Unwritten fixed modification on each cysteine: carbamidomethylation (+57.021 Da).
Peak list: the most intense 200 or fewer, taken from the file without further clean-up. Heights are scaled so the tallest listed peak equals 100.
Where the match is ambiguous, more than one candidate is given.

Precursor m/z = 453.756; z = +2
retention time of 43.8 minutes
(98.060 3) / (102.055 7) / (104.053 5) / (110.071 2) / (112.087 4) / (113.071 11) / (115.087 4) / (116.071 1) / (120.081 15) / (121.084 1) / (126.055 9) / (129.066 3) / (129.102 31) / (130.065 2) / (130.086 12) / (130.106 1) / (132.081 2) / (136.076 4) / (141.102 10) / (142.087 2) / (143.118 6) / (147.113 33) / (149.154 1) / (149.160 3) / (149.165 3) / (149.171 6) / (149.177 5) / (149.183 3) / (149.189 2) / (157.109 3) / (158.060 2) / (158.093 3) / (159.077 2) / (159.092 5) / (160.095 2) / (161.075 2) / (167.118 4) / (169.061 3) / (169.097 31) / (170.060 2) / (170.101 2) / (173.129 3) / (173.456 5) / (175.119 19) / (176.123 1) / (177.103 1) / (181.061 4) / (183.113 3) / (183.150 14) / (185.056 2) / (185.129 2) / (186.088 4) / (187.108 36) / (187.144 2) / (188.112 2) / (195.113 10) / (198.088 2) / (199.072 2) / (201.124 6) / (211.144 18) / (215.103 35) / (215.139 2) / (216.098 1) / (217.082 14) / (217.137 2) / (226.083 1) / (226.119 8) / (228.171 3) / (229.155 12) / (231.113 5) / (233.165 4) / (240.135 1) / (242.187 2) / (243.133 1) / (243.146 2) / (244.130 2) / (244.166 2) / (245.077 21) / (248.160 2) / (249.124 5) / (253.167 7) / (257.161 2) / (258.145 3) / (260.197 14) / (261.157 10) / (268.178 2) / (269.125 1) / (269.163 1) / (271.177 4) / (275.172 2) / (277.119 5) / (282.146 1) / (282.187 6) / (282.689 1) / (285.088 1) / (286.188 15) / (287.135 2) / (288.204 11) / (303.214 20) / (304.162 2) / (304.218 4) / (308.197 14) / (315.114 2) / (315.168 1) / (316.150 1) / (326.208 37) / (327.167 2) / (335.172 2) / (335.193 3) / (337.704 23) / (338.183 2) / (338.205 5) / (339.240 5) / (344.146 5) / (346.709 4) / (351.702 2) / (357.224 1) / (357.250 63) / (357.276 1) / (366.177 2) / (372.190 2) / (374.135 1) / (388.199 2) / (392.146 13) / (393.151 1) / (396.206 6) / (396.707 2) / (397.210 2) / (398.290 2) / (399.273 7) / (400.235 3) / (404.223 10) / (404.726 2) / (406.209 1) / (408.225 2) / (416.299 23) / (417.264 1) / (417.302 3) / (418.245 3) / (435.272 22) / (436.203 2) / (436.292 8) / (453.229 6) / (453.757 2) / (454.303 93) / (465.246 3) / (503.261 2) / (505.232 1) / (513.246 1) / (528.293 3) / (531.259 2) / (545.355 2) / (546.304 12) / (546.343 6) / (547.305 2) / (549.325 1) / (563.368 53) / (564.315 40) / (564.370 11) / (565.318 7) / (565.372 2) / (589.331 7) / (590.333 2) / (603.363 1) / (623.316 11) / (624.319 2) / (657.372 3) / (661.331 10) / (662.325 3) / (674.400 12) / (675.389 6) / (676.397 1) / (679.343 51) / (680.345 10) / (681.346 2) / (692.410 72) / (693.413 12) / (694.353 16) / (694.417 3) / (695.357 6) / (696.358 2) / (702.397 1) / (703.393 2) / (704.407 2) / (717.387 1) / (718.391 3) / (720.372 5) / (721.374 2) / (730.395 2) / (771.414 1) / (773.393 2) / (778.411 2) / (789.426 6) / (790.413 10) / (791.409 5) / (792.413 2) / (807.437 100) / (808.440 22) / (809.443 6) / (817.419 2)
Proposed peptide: VDEFLRK
Confidence: 99%
Chemical formula: C41H67N11O12
Protein match: Uncharacterized protein (HMPREF0397_1125, D5RD40)
Stretches of unproven order: none
Identified fragments: 102.055 (imm(E)), 112.087 (imm(R-NH3)), 120.081 (imm(F)), 121.084 (imm(F) 13C), 129.102 (y(1)-H2O), 130.086 (y(1)-NH3), 130.106 (y(1)-H2O 13C), 147.113 (y(1)), 187.108 (a(2)), 188.112 (a(2) 13C), 215.103 (b(2)), 217.082 (internal-DE-CO), 245.077 (internal-DE), 249.124 (internal-EF-CO), 277.119 (internal-EF), 282.187 (y(4)++), 282.689 (y(4)++ 13C), 286.188 (y(2)-NH3), 303.214 (y(2)), 304.218 (y(2) 13C), 316.150 (a(3)), 337.704 (y(5)-H2O++), 338.205 (y(5)-H2O++ 13C), 344.146 (b(3)), 346.709 (y(5)++), 372.190 (b(6)-NH3++), 374.135 (internal-DEF-H2O), 392.146 (internal-DEF), 393.151 (internal-DEF 13C), 398.290 (y(3)-H2O), 399.273 (y(3)-NH3), 404.223 (y(6)++), 404.726 (y(6)++ 13C), 416.299 (y(3)), 417.264 (internal-FLR), 417.302 (y(3) 13C), 453.757 (p++), 505.232 (internal-DEFL), 545.355 (y(4)-H2O), 546.304 (internal-EFLR), 546.343 (y(4)-NH3), 547.305 (internal-EFLR 13C), 563.368 (y(4)), 564.370 (y(4) 13C), 565.372 (y(4) 13C2), 674.400 (y(5)-H2O), 675.389 (y(5)-NH3), 676.397 (y(5)-NH3 13C), 692.410 (y(5)), 693.413 (y(5) 13C), 694.417 (y(5) 13C2), 789.426 (y(6)-H2O), 790.413 (y(6)-NH3), 807.437 (y(6)), 808.440 (y(6) 13C), 809.443 (y(6) 13C2)

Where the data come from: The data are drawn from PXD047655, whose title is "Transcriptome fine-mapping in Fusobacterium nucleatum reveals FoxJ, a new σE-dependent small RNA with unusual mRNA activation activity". Biological source: Fusobacterium nucleatum subsp. nucleatum ATCC 23726. Sample details: strain: ATCC 23726; material: cells; genome: NZ_CP028109.1. The protease here was trypsin. How were the spectra acquired? On Orbitrap Fusion, using HCD.